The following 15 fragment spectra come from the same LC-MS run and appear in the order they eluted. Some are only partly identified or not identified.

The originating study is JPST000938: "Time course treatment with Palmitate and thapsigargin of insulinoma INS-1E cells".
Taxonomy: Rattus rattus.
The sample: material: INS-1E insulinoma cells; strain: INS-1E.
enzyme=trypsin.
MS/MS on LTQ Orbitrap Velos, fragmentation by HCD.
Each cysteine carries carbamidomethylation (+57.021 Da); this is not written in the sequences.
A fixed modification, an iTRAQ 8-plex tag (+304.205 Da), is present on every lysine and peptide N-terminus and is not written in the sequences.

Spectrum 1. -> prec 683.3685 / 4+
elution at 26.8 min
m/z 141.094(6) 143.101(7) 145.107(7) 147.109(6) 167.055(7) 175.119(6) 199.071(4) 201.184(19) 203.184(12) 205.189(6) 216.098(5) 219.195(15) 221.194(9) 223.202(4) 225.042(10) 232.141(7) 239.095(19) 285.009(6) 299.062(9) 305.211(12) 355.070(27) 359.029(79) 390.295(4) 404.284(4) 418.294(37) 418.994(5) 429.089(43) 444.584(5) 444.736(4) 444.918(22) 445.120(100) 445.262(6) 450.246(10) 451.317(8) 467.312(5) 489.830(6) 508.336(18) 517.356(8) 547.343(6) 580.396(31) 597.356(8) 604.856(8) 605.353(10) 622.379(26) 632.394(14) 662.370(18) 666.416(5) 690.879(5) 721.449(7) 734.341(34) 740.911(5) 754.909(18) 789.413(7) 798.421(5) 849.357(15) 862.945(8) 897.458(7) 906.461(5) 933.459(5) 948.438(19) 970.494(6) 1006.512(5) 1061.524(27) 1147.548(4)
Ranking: no peptide assigned
Measured neutral mass: 2729.445 Da

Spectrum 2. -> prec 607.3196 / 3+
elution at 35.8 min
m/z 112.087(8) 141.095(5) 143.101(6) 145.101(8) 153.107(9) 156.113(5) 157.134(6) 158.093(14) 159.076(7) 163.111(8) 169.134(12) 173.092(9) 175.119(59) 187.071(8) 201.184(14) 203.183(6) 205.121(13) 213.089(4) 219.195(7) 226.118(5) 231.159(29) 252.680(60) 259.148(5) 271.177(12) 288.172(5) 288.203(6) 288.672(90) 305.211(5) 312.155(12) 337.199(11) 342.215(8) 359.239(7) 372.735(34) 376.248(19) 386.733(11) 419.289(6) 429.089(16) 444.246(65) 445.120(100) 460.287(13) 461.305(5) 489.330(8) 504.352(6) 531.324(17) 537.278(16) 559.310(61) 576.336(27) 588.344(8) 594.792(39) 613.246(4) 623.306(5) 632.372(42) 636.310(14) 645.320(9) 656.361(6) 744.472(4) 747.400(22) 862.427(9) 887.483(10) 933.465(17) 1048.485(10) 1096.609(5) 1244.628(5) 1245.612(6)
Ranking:
1) RDPVDADDTATALR, 99%
Modified residues: only the fixed ones
Theoretical neutral mass: 1818.9379 Da
Mass error: -0.5 ppm
Share of listed intensity explained: 64%
Bond coverage: 13 of 13
Measured neutral mass: 1818.937 Da
Peak identities:
112.087 imm(R-NH3)
158.093 y1-NH3
159.076 internal DA-CO
173.092 internal TA
175.119 y1
187.071 internal DA
213.089 internal DP
231.159 b1++
271.177 y2-NH3
288.203 y2
288.672 b2++
305.211 intact tag
312.155 internal DPV
337.199 b3++
342.215 y3-NH3
359.239 y3
386.733 b4++
444.246 b5++
460.287 y4
461.305 b1
531.324 y5
537.278 b7++
559.310 b2-NH3
576.336 b2
594.792 b8++
613.246 internal PVDADD
632.372 y6
636.310 b9-H2O++
645.320 b9++
656.361 b3-NH3
747.400 y7
862.427 y8
887.483 b5
933.465 y9
1048.485 y10
1244.628 y12
1245.612 y12 isotope

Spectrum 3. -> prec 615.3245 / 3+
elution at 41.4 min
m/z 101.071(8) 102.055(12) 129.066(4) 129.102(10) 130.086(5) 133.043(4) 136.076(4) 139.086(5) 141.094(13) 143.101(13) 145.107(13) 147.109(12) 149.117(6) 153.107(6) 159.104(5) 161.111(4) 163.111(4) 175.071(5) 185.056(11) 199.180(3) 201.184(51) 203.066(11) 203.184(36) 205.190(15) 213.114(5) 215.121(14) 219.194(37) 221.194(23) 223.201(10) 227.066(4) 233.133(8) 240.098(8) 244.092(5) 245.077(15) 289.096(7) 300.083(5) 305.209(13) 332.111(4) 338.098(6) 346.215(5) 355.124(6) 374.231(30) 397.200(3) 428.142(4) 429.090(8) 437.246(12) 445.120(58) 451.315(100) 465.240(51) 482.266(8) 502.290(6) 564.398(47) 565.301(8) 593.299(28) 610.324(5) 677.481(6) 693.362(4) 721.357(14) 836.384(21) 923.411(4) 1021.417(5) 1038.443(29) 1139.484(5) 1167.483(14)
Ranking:
1) CQQDSDELLK, 99%
Modified residues: only the fixed ones
Theoretical neutral mass: 1842.9607 Da
Mass error: -4.9 ppm
Share of listed intensity explained: 43%
Bond coverage: 9 of 9
Measured neutral mass: 1842.952 Da
Peak identities:
101.071 imm(Q)
102.055 imm(E)
133.043 imm(C(cam))
305.209 intact tag
332.111 internal SDE
437.246 a1
451.315 y1
465.240 b1
564.398 y2
565.301 a2
593.299 b2
677.481 y3
693.362 a3
721.357 b3
836.384 b4
923.411 b5
1021.417 b6-NH3
1038.443 b6
1139.484 a7
1167.483 b7

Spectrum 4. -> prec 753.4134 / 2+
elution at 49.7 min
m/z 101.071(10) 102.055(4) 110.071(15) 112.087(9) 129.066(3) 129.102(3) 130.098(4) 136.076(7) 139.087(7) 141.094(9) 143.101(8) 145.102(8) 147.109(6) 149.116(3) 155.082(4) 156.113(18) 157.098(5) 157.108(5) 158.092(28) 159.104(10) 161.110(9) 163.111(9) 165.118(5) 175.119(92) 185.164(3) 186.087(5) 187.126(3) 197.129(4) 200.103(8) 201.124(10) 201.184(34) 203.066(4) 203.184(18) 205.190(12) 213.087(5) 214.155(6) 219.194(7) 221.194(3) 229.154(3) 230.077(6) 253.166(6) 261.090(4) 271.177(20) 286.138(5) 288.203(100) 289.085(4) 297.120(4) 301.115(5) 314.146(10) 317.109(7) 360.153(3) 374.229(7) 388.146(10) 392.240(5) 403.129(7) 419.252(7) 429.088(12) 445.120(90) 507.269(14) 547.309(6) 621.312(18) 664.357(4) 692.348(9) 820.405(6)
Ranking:
1) SDNAQIVADIR, 99%
Modified residues: only the fixed ones
Theoretical neutral mass: 1504.8152 Da
Mass error: -2.0 ppm
Share of listed intensity explained: 44%
Bond coverage: 7 of 10
Measured neutral mass: 1504.812 Da
Peak identities:
101.071 imm(Q)
112.087 imm(R-NH3)
157.108 y1-H2O
158.092 y1-NH3
175.119 y1
271.177 y2-NH3
286.138 internal VAD
288.203 y2
301.115 internal DNA
314.146 internal NAQ
392.240 b1
507.269 b2
621.312 b3
664.357 a4
692.348 b4
820.405 b5

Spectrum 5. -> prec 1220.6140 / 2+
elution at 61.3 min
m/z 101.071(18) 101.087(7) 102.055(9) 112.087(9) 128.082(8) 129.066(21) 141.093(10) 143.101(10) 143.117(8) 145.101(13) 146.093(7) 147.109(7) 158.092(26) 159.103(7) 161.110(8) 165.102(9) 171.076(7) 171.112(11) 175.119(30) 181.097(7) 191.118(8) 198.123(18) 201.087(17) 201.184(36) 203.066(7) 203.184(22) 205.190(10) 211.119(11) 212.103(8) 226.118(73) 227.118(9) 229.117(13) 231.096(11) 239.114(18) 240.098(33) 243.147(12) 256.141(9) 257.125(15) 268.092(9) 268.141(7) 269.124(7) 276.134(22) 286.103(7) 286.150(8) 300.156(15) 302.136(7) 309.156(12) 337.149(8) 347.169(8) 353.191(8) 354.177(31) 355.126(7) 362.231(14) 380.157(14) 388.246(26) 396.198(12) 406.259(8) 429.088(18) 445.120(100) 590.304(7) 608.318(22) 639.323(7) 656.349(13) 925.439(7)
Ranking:
1) TSDSTEAVEAFQLTPQQQR, 90%
Modified residues: only the fixed ones
Theoretical neutral mass: 2439.2185 Da
Mass error: -2.0 ppm
Share of listed intensity explained: 17%
Bond coverage: 5 of 18
Measured neutral mass: 2439.213 Da
Peak identities:
101.071 imm(Q)
102.055 imm(E)
112.087 imm(R-NH3)
158.092 y1-NH3
175.119 y1
286.150 y2-NH3
406.259 b1
590.304 b3-H2O
608.318 b3
639.323 y5-NH3
656.349 y5
925.439 b6

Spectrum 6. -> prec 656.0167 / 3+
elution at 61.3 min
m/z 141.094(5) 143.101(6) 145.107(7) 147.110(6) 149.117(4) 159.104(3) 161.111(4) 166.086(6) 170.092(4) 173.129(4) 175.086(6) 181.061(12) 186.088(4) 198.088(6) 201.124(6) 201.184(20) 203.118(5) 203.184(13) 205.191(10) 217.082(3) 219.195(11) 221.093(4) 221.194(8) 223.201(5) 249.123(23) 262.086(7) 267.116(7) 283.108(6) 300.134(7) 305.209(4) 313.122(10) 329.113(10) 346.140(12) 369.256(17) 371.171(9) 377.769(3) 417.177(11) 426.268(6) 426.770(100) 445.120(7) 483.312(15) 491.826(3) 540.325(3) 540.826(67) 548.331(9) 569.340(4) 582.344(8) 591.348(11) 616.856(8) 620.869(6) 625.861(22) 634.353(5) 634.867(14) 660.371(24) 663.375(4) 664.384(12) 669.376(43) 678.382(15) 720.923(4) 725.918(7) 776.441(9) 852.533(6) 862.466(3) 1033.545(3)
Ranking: no peptide assigned
Measured neutral mass: 1965.028 Da

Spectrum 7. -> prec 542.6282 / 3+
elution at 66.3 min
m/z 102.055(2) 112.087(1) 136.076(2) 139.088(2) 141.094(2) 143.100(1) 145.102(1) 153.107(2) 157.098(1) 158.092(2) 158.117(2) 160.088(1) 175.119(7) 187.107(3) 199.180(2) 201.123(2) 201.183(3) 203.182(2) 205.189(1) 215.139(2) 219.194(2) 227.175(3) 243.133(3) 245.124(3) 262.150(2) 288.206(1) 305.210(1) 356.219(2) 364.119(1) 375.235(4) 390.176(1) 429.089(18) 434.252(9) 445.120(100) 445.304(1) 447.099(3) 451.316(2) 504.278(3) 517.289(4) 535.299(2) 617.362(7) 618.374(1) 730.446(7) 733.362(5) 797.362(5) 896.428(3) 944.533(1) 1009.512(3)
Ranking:
1) ETM(ox)DVLLEISR, 99%
Modified residues: oxidation on M3
Theoretical neutral mass: 1624.8649 Da
Mass error: -1.3 ppm
Share of listed intensity explained: 32%
Bond coverage: 10 of 10
Measured neutral mass: 1624.863 Da
Peak identities:
102.055 imm(E)
112.087 imm(R-NH3)
158.092 y1-NH3
175.119 y1
245.124 y2-NH3
262.150 y2
305.210 intact tag
356.219 internal LLE
364.119 internal TM(ox)D
375.235 y3
434.252 b1
504.278 y4
517.289 b2-H2O
535.299 b2
617.362 y5
618.374 y5 isotope
730.446 y6
733.362 b4-CH4SO
797.362 b4
896.428 b5
944.533 y8
1009.512 b6

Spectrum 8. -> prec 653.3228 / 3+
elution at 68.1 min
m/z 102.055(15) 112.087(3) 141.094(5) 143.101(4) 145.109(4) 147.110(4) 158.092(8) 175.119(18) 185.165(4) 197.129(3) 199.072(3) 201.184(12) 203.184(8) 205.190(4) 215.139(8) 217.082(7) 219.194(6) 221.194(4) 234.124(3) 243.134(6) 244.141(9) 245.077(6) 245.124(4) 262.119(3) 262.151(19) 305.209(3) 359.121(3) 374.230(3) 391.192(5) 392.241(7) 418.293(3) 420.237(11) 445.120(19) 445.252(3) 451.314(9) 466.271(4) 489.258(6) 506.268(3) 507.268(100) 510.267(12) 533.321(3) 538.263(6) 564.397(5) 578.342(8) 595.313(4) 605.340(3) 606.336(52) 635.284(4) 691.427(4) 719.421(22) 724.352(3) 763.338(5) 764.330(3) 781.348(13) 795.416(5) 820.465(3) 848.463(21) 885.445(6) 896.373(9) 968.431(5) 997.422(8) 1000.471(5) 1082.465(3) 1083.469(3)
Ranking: not identified
Measured neutral mass: 1956.947 Da

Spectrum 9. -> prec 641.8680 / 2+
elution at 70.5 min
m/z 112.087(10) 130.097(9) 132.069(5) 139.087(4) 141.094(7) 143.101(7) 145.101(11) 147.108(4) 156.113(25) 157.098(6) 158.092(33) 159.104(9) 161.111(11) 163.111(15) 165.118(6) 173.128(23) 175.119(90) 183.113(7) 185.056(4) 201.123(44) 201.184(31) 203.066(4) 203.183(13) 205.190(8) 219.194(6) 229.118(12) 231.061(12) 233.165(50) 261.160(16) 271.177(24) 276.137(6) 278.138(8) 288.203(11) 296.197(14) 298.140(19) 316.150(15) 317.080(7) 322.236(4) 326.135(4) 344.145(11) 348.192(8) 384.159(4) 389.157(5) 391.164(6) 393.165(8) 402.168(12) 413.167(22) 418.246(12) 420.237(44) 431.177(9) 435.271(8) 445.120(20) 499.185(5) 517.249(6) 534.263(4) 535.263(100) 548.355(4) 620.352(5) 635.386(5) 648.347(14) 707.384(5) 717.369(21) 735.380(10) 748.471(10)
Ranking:
1) DDISIFLR, 99%
Modified residues: only the fixed ones
Theoretical neutral mass: 1281.7236 Da
Mass error: -1.6 ppm
Share of listed intensity explained: 63%
Bond coverage: 7 of 7
Measured neutral mass: 1281.721 Da
Peak identities:
112.087 imm(R-NH3)
158.092 y1-NH3
173.128 internal IS-CO
175.119 y1
183.113 internal IS-H2O
201.123 internal IS
229.118 internal DI
233.165 internal IF-CO
261.160 internal IF
271.177 y2-NH3
288.203 y2
298.140 internal DIS-H2O
316.150 internal DIS
348.192 internal SIF
418.246 y3-NH3
420.237 b1
435.271 y3
535.263 b2
548.355 y4
620.352 a3
635.386 y5
648.347 b3
707.384 a4
717.369 b4-H2O
735.380 b4
748.471 y6

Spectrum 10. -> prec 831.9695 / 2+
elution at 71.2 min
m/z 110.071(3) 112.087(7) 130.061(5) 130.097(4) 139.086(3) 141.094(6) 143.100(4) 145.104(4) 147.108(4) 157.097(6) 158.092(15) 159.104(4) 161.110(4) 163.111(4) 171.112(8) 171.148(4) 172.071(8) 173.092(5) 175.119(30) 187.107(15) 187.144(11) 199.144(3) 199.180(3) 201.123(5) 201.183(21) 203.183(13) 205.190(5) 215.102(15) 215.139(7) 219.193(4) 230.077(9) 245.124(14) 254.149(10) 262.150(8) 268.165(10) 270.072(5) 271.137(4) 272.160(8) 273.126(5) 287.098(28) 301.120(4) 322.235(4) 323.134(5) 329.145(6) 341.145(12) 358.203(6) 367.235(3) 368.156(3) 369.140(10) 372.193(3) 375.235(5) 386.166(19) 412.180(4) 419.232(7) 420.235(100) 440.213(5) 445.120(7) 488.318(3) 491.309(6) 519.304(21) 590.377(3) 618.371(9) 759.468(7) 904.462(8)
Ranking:
1) DVVGNDVATILSR, 99%
Modified residues: only the fixed ones
Theoretical neutral mass: 1661.9255 Da
Mass error: -0.6 ppm
Share of listed intensity explained: 54%
Bond coverage: 8 of 12
Measured neutral mass: 1661.924 Da
Peak identities:
112.087 imm(R-NH3)
158.092 y1-NH3
175.119 y1
245.124 y2-NH3
254.149 internal VAT-H2O
262.150 y2
271.137 internal VGN
272.160 internal VAT
287.098 internal GND
329.145 internal NDV
358.203 y3-NH3
375.235 y3
386.166 internal VGND
420.235 b1
488.318 y4
491.309 a2
519.304 b2
590.377 a3
618.371 b3
759.468 y7
904.462 b6

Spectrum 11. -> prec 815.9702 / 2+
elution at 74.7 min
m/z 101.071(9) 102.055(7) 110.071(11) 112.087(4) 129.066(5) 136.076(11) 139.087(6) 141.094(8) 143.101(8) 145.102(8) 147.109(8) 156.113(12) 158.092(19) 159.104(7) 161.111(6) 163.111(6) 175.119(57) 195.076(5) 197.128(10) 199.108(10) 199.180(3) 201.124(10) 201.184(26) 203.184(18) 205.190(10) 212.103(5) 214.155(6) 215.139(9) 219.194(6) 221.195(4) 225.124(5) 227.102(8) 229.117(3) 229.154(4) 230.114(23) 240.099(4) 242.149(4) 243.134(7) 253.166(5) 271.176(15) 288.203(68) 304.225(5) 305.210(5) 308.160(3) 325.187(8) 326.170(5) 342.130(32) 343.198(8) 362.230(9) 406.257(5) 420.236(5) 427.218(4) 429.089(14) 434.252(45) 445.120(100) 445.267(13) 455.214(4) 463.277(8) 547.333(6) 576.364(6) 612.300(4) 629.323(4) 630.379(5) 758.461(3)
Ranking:
1) EITQLLPEDLR, 99%
Modified residues: only the fixed ones
Theoretical neutral mass: 1629.9244 Da
Mass error: +0.9 ppm
Share of listed intensity explained: 40%
Bond coverage: 5 of 10
Measured neutral mass: 1629.926 Da
Peak identities:
101.071 imm(Q)
102.055 imm(E)
112.087 imm(R-NH3)
158.092 y1-NH3
175.119 y1
271.176 y2-NH3
288.203 y2
305.210 intact tag
325.187 internal ITQ-H2O
342.130 internal PED
343.198 internal ITQ
406.257 a1
434.252 b1
455.214 internal LPED
547.333 b2
612.300 y5-NH3
629.323 y5
630.379 b3-H2O

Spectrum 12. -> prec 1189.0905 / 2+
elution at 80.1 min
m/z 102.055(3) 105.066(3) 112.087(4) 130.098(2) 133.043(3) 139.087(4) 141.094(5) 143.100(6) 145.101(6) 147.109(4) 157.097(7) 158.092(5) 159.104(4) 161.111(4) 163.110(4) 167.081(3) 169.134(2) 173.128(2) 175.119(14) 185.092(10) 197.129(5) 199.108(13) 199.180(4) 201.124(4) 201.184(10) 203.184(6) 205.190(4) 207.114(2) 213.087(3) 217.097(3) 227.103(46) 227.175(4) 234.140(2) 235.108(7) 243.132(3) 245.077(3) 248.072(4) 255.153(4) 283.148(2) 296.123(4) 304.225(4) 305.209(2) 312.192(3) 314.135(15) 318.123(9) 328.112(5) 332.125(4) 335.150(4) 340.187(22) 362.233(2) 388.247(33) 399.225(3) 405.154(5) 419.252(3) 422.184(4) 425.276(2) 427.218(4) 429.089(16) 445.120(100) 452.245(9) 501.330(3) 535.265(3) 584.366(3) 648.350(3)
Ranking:
1) M(ox)LM(ox)EDFSLSPEIILSCR, 90%
Modified residues: oxidation on M1 and oxidation on M3
Theoretical neutral mass: 2376.1682 Da
Mass error: -0.7 ppm
Share of listed intensity explained: 15%
Bond coverage: 6 of 16
Measured neutral mass: 2376.166 Da
Peak identities:
102.055 imm(E)
112.087 imm(R-NH3)
133.043 imm(C(cam))
158.092 y1-NH3
175.119 y1
305.209 intact tag
318.123 y2-NH3
335.150 y2
405.154 y3-NH3
422.184 y3
452.245 b1
501.330 b2-CH4SO
535.265 y4
648.350 y5

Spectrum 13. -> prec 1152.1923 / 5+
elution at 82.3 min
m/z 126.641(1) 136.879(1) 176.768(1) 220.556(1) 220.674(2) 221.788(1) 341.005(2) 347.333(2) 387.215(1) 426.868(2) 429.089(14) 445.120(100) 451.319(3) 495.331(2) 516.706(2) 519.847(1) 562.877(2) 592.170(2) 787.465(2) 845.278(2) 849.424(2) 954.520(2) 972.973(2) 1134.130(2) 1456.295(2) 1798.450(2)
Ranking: no reliable match
Measured neutral mass: 5755.925 Da

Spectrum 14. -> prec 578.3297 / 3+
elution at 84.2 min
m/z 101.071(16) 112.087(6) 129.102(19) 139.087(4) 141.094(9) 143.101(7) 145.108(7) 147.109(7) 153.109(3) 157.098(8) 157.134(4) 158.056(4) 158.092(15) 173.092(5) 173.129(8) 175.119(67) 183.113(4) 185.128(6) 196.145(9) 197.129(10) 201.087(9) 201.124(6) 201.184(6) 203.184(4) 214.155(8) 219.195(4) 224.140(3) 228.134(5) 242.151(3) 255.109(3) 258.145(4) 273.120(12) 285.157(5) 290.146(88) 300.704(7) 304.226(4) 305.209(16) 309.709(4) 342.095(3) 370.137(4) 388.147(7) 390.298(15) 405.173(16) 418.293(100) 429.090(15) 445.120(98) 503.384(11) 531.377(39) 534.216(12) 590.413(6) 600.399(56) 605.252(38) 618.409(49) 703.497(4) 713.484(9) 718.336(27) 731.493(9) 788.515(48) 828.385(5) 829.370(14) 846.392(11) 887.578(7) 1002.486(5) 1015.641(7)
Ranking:
1) LLSLGVQLAEDDR, 99%
Modified residues: only the fixed ones
Theoretical neutral mass: 1731.9674 Da
Mass error: -0.1 ppm
Share of listed intensity explained: 79%
Bond coverage: 12 of 12
Measured neutral mass: 1731.967 Da
Peak identities:
101.071 imm(Q)
112.087 imm(R-NH3)
129.102 internal GV-CO
157.098 internal GV
157.134 internal LA-CO
158.092 y1-NH3
173.092 internal AE-CO
173.129 internal LS-CO
175.119 y1
183.113 internal LS-H2O
185.128 internal LA
201.087 internal AE
201.124 internal LS
214.155 internal QL-CO
228.134 internal VQ
242.151 internal QL
258.145 internal SLG
273.120 y2-NH3
285.157 internal GVQ
290.146 y2
305.209 intact tag
388.147 y3-NH3
390.298 a1
405.173 y3
418.293 b1
503.384 a2
531.377 b2
534.216 y4
590.413 a3
600.399 b3-H2O
605.252 y5
618.409 b3
703.497 a4
713.484 b4-H2O
718.336 y6
731.493 b4
788.515 b5
828.385 y7-H2O
829.370 y7-NH3
846.392 y7
887.578 b6
1002.486 y9
1015.641 b7

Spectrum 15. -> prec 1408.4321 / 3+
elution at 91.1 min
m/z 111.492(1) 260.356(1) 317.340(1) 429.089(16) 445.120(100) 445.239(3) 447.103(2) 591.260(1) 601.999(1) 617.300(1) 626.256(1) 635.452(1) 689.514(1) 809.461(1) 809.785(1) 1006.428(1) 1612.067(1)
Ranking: none found
Measured neutral mass: 4222.274 Da